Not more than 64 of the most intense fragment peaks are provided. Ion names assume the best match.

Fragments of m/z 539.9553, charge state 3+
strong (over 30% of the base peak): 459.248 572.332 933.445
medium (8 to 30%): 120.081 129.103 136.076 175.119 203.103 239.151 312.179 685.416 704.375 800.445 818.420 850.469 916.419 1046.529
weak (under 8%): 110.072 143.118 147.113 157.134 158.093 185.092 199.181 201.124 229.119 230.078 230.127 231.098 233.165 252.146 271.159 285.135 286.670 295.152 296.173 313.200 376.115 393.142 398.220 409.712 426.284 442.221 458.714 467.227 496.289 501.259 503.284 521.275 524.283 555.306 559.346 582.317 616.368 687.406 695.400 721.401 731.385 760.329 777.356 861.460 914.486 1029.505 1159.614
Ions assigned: no ion series assigned
Peptide call: unidentified

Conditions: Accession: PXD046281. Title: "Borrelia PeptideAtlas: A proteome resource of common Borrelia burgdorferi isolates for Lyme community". The sample was taken from Borreliella burgdorferi. Experimental condition: run type: fraction series; strain: B31-5A4; extract: total proteome, high pH reversed-phase fractionation; fraction: fraction 8.